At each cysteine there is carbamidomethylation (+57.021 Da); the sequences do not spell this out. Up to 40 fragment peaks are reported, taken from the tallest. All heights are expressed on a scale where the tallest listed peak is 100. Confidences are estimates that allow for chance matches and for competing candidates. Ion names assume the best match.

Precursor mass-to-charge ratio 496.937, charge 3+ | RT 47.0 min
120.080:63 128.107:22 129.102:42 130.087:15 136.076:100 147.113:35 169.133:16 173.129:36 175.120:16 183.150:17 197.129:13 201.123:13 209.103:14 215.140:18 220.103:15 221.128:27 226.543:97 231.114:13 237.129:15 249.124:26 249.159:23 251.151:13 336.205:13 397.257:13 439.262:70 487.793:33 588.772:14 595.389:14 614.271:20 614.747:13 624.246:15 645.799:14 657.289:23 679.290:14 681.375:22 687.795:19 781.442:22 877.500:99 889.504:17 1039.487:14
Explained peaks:
mz,ion
175.120,y1
681.375,y6
877.500,y8
439.262,y8^2
201.123,b2
173.129,a2
120.080,imm(F)
136.076,imm(Y)
Sequence: VTFTYPVINHAAR, 90%
Modifications: none; Intensity explained: 38%; Neutral mass: 1487.789 Da; Residues the ladder does not order: V1-T2, F3-Y5, P6-V7, I8-A12

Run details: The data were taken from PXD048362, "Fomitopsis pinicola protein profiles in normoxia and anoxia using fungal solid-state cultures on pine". The sample derives from Fomitopsis pinicola. Proteins run briefly into SDS-PAGE, excised as a single band, trypsin digested; peptides analysed by LC-MS/MS on an Orbitrap (Q-Exactive HF / Exploris 480). Digestion was done with trypsin. The instrument was Orbitrap Exploris 480.